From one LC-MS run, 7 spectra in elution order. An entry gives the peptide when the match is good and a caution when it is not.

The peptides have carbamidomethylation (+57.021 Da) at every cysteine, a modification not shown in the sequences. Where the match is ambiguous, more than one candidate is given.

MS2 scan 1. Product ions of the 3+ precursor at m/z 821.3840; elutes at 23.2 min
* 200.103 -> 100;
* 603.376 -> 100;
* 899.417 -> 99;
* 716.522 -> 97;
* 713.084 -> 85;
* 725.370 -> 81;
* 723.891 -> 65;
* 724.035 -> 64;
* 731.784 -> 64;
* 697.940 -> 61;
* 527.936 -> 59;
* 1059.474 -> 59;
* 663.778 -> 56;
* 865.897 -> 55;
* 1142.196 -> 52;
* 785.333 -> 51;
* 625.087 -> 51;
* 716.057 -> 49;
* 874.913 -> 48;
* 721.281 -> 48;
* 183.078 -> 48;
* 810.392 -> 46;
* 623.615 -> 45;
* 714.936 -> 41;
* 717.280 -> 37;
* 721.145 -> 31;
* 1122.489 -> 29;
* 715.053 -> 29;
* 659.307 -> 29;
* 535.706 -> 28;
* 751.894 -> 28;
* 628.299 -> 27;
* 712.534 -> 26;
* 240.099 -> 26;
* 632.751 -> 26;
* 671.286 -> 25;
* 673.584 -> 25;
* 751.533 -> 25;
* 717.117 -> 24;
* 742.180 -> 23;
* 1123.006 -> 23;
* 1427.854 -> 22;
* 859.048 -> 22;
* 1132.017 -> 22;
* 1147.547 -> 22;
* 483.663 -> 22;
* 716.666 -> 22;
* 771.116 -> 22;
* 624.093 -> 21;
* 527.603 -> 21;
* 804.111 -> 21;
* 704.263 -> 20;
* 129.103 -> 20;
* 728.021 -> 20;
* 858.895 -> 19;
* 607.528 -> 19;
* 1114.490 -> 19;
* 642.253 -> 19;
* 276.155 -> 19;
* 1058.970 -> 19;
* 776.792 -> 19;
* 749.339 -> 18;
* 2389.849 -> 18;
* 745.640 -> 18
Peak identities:
mz,ion
276.155,y2
810.392,y14++
874.913,y15++
1132.017,y19++
200.103,b2
129.103,y1-H2O
1059.474,y18-NH3++
1123.006,y19-H2O++
183.078,b2-NH3
Peptide candidates: {"AQQQEEQ(deam)GSVNDVKEEEKEEK": "speculative", "AQQQEEQGSVNDVKEEEKEEK at M+1": "speculative"}

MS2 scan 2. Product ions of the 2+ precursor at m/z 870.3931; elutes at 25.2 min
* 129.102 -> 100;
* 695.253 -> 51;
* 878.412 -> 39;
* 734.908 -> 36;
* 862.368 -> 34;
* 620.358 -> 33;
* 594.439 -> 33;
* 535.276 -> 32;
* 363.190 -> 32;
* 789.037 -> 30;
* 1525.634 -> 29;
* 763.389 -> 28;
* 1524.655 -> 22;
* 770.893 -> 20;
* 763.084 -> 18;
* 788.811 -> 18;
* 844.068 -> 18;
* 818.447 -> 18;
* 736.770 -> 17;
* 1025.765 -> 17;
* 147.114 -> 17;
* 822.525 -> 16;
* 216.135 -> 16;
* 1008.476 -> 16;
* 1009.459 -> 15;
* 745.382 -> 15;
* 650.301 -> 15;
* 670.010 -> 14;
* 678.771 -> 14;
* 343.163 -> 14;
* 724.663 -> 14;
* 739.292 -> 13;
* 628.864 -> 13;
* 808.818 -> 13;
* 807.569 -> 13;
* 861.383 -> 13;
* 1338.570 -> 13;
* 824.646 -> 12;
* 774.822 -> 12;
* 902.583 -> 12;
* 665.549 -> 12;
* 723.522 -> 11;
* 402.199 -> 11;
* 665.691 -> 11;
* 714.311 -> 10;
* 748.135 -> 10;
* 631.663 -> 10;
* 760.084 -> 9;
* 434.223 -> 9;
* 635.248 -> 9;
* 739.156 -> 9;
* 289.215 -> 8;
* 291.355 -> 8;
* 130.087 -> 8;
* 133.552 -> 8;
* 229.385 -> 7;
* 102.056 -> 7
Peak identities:
mz,ion
147.114,y1
363.190,y3
434.223,y4
535.276,y5
650.301,y6
763.389,y7
878.412,y8
1009.459,y9
1338.570,y12
1524.655,y14
216.135,b2
402.199,b4
862.368,b8
129.102,y1-H2O
130.087,y1-NH3
745.382,y7-H2O
714.311,b7-NH3
861.383,precursor-H2O++
102.056,imm. E
Peptide candidates: {"SKGESNQMN(deam)LDTASEK": "firm"}
Modifications: deamidation on N9
Backbone bonds with an ion: 10 of 15
Protein match: E3 ubiquitin-protein ligase RING2 (RNF2, Q99496)
Position in protein: 274-289
Organism: Homo sapiens

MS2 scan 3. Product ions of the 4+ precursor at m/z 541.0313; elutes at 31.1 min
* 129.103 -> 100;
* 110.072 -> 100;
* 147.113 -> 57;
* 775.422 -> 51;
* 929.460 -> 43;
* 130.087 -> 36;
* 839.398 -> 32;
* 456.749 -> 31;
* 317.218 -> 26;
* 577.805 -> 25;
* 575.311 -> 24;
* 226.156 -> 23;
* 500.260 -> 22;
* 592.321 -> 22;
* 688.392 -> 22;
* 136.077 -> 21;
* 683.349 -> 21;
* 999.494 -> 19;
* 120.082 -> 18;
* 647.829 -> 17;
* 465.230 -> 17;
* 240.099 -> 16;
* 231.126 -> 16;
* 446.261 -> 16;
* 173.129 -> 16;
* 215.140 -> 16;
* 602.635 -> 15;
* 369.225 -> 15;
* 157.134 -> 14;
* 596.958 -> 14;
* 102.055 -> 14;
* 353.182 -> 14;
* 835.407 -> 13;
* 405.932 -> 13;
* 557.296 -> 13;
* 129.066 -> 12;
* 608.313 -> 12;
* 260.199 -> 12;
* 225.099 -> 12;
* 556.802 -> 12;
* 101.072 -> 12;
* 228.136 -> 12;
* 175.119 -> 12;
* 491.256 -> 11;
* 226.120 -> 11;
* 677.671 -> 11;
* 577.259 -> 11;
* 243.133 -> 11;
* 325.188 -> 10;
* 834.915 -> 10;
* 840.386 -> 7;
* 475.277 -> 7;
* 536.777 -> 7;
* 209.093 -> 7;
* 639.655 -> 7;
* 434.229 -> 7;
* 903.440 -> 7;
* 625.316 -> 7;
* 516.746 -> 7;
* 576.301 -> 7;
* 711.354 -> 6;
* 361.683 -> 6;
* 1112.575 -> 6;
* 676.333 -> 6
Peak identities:
mz,ion
147.113,y1
260.199,y2
317.218,y3
446.261,y4
575.311,y5
688.392,y6
775.422,y7
456.749,y8++
999.494,y9
500.260,y9++
1112.575,y10
556.802,y10++
592.321,y11++
834.915,y15++
903.440,y16++
602.635,y16+++
683.349,y18+++
228.136,b2
608.313,b5
361.683,b6++
625.316,b11++
129.103,y1-H2O
130.087,y1-NH3
557.296,y5-H2O
491.256,y9-H2O++
647.829,y12-NH3++
475.277,b4-H2O
516.746,b9-NH3++
536.777,precursor-NH3++++
215.140,int(IE-CO)
225.099,int(SH)
243.133,int(IE)
101.072,imm. Q
102.055,imm. E
110.072,imm. H
Peptide candidates: {"INKHN(deam)NQQALSHSIEEGLK": "fair", "INKHNN(deam)QQALSHSIEEGLK": "speculative"}
Protein match: E3 ubiquitin-protein ligase RING2 (RNF2, Q99496)
Position in protein: 131-149
Organism: Homo sapiens

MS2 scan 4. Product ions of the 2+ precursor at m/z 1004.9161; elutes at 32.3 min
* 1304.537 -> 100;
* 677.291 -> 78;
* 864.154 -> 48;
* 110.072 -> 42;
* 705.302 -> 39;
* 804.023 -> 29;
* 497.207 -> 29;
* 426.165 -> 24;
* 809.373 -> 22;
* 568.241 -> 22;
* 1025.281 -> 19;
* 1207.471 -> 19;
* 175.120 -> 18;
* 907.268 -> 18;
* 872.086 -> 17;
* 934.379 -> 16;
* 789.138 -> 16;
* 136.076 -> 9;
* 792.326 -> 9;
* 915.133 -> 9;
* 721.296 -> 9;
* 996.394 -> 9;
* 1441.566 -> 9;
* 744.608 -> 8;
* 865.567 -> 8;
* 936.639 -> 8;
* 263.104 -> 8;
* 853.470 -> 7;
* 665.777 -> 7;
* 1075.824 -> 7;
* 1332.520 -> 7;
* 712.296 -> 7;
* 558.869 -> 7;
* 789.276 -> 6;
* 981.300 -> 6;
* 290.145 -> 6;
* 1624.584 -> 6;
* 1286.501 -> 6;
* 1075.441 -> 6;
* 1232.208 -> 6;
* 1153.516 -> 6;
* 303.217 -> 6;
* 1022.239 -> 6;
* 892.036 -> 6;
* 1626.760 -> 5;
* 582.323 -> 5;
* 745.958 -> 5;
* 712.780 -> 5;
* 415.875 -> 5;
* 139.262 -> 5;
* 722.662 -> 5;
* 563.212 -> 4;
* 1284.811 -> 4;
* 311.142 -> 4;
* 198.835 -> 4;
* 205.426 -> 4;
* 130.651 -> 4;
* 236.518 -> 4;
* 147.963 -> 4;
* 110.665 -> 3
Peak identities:
mz,ion
175.120,y1
290.145,y2
677.291,y6
792.326,y7
934.379,y9
1207.471,y12
1304.537,y13
1441.566,y14
721.296,y14++
263.104,b2
426.165,b3
497.207,b4
568.241,b5
705.302,b6
1075.441,b10
1286.501,y13-H2O
712.296,y14-H2O++
712.780,y14-NH3++
996.394,precursor-NH3++
311.142,int(FY)
110.072,imm. H
136.076,imm. Y
Peptide candidates: {"DFYAAHPSADAAN(deam)GSNEDR": "firm"}
Modifications: deamidation on N13
Backbone bonds with an ion: 11 of 18
Protein match: Polycomb complex protein BMI-1 (BMI1, P35226)
Position in protein: 96-114
Organism: Homo sapiens

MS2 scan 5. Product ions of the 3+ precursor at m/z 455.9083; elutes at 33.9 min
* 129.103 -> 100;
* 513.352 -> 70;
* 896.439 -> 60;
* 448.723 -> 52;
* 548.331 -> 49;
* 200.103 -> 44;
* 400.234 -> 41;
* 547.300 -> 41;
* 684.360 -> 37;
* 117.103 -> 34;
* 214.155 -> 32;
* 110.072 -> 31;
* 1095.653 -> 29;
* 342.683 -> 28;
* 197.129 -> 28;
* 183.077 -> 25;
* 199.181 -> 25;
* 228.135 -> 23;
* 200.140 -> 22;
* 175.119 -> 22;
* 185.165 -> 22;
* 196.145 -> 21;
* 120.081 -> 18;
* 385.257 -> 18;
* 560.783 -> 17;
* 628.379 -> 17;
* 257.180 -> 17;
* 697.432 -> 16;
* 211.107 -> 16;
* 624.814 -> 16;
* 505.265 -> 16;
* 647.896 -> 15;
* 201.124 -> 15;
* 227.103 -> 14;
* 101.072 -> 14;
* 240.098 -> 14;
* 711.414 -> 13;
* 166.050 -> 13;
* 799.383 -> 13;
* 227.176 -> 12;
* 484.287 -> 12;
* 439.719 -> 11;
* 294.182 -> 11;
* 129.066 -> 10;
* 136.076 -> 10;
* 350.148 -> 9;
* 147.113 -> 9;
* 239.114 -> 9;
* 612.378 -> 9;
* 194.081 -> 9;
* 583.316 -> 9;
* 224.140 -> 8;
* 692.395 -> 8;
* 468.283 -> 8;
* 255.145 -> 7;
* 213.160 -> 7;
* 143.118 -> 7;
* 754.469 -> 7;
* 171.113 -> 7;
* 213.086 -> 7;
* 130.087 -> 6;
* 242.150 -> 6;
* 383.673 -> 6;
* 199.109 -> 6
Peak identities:
mz,ion
175.119,y1
400.234,y4
547.300,y5
684.360,y6
342.683,y6++
799.383,y7
896.439,y8
448.723,y8++
505.265,y9++
228.135,b2
439.719,y8-H2O++
560.783,y10-NH3++
624.814,y11-NH3++
211.107,b2-NH3
200.140,a2
350.148,int(PDH)
101.072,imm. Q
110.072,imm. H
120.081,imm. F
Peptide candidates: {"VQQLPDHFGPAR at M+1": "firm"}
Modifications: none
Backbone bonds with an ion: 8 of 11
Protein match: Polycomb protein SCMH1 (SCMH1, Q96GD3)
Position in protein: 378-389
Organism: Homo sapiens

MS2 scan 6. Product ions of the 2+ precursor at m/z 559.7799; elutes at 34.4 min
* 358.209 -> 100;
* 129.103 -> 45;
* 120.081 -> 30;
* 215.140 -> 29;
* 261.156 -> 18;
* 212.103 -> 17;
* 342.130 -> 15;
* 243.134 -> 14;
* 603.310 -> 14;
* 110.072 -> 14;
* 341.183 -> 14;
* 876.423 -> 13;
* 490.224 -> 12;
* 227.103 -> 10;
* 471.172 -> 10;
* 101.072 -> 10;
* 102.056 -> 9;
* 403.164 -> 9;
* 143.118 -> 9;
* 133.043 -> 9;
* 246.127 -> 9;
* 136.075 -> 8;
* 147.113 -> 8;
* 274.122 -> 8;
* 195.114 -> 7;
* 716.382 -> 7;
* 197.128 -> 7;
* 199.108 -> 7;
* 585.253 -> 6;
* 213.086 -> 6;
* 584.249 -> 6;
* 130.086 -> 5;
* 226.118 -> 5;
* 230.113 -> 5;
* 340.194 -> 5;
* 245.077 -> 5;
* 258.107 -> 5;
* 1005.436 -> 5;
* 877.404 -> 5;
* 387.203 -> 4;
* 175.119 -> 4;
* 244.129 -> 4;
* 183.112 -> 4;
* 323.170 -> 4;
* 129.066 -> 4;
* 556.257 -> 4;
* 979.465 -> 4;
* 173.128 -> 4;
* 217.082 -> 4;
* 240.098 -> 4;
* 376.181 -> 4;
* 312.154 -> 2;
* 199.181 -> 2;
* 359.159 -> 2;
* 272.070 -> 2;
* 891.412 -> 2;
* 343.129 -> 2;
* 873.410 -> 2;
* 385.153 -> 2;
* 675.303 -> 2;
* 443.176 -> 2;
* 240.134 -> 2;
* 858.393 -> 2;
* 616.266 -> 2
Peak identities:
mz,ion
147.113,y1
261.156,y2
376.181,y3
490.224,y4
603.310,y5
876.423,y7
243.134,b2
403.164,b3
858.393,b7
129.103,y1-H2O
130.086,y1-NH3
244.129,y2-NH3
359.159,y3-NH3
385.153,b3-H2O
215.140,a2
387.203,int(CLL)
102.056,imm. E
133.043,imm. C(cam)
Peptide candidates: {"LECLLNN(deam)NK": "firm"}
Modifications: deamidation on N7
Backbone bonds with an ion: 7 of 8
Protein match: DDB1- and CUL4-associated factor 7 (DCAF7, P61962)
Position in protein: 107-115
Organism: Homo sapiens

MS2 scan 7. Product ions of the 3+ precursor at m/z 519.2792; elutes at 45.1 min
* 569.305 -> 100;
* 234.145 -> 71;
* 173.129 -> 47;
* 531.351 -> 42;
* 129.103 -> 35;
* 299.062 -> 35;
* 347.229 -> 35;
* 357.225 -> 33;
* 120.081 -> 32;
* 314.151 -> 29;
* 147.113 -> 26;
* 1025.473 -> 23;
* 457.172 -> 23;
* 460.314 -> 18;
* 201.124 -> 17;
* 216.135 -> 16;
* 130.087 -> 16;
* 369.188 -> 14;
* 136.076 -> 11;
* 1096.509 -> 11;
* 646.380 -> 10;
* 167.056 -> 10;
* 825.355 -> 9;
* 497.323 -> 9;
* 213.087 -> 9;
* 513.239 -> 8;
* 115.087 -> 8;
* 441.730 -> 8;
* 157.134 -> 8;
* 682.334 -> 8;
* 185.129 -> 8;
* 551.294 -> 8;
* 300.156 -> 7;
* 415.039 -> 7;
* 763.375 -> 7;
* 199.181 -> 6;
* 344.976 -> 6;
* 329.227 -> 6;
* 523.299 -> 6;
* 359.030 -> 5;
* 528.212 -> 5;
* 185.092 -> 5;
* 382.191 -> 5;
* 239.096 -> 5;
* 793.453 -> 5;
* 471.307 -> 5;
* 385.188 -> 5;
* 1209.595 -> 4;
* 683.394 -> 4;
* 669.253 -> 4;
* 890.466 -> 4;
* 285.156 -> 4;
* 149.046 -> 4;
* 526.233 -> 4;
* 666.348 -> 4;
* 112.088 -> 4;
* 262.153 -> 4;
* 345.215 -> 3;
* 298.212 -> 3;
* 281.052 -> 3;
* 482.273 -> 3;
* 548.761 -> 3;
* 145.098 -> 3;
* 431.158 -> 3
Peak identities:
mz,ion
147.113,y1
234.145,y2
347.229,y3
460.314,y4
531.351,y5
646.380,y6
793.453,y7
890.466,y8
201.124,b2
357.225,b3
569.305,b5
285.156,b5++
763.375,b7
382.191,b7++
1025.473,b9
513.239,b9++
1096.509,b10
548.761,b10++
1209.595,b11
129.103,y1-H2O
130.087,y1-NH3
216.135,y2-H2O
551.294,b5-H2O
173.129,a2
329.227,a3
157.134,int(AL-CO)
185.092,int(PD-CO)
185.129,int(AL)
213.087,int(PD)
298.212,int(ALI)
300.156,int(DAL)
369.188,int(RPD)
431.158,int(N(-nh3)FDA)
457.172,int(DPN(-nh3)F)
482.273,int(LRPD)
528.212,int(PN(-nh3)FDA)
669.253,int(PDPN(-nh3)FD)
112.088,imm. R-NH3
120.081,imm. F
Peptide candidates: {"SLRPDPN(-nh3)FDALISK": "fair"}

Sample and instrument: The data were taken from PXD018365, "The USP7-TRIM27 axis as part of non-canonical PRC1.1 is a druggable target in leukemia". The sample is from Homo sapiens. GFP-Trap pull-downs from K562 nuclear extracts; short NuPAGE run, single-slice in-gel trypsin digestion; nano-LC C18 (50 cm) 90 min gradient on Q Exactive Plus, data-dependent top-10 HCD; MaxQuant LFQ/iBAQ. Conditions of this sample: strain: K562; genotype: expressing GFP-RING1B; treatment: vehicle (DMSO); extract: GFP-Trap pull-down. Peptides were generated by digestion with trypsin. Method used for fragmentation: HCD.